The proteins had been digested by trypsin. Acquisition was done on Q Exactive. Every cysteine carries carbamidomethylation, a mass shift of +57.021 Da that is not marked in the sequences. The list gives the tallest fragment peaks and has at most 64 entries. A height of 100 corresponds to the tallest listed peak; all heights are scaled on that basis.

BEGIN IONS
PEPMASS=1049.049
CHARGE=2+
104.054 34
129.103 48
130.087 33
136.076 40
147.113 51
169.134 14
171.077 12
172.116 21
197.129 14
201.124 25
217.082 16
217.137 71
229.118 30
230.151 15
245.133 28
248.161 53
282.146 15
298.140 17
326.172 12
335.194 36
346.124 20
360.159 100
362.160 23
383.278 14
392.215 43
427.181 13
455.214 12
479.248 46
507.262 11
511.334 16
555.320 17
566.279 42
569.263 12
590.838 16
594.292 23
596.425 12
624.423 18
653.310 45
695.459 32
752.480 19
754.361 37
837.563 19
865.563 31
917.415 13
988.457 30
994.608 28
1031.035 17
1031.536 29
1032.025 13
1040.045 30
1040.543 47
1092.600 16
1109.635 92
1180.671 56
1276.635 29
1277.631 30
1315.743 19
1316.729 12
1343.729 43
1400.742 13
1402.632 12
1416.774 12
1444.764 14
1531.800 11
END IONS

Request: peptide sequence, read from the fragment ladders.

Charge 2+ and m/z 1049.049 put the neutral mass of the precursor at 2096.083 Da.

Beginning at water plus a proton (19.018), read the y ions from the C-terminus:
y1 147.113: +128.095 = K
y2 248.161: +101.048 = T
y3 335.194: +87.033 = S
y4 392.215: +57.021 = G
y5 479.248: +87.033 = S
y6 566.279: +87.031 = S
y7 653.310: +87.031 = S
y8 754.361: +101.051 = T
y9 917.415: +163.054 = Y
y10 988.457: +71.042 = A
y(n) 1402.632: +414.175 = a gap (residues unknown)
The gap from the last y ion to the whole peptide (MH+) is 694.46, which corresponds to a gap (residues unknown)

b ions read from the N-terminal end; the starting point is a proton (1.007):
b(n) 383.278: +382.271 = a gap (residues unknown)
b(n) 511.334: +128.056 = Q
b(n) 624.423: +113.089 = L/I
b(n) 695.459: +71.036 = A
b(n) 752.480: +57.021 = G
b(n) 865.563: +113.083 = L/I
b(n) 994.608: +129.045 = E
b(n) 1109.635: +115.027 = D
b(n) 1180.671: +71.036 = A
b(n) 1343.729: +163.058 = Y
b(n) 1444.764: +101.035 = T
b(n) 1531.800: +87.036 = S

These steps get as far as <382.271>QLAGLEDAYTSSSGSTK, leaving the gaps open. Leu and Ile weigh the same, so both are written L.

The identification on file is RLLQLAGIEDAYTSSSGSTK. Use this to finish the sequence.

Gap 382.271 -> RLL (382.269)
The whole peptide comes to 2096.075 Da, against 2096.083 measured.

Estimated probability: 99%
Assigned peaks: [(147.11, "y1"), (248.16, "y2"), (335.19, "y3"), (392.22, "y4"), (479.25, "y5"), (566.28, "y6"), (653.31, "y7"), (754.36, "y8"), (917.42, "y9"), (988.46, "y10"), (1402.63, "y14"), (383.28, "b3"), (511.33, "b4"), (624.42, "b5"), (695.46, "b6"), (752.48, "b7"), (865.56, "b8"), (994.61, "b9"), (1109.64, "b10"), (555.32, "b10++"), (1180.67, "b11"), (590.84, "b11++"), (1343.73, "b12"), (1444.76, "b13"), (1531.80, "b14"), (129.10, "y1-H2O"), (130.09, "y1-NH3"), (230.15, "y2-H2O"), (1092.60, "b10-NH3"), (596.43, "a5"), (837.56, "a8"), (1315.74, "a12"), (1040.05, "prec-H2O++"), (1040.54, "prec-NH3++"), (136.08, "imm. Y")]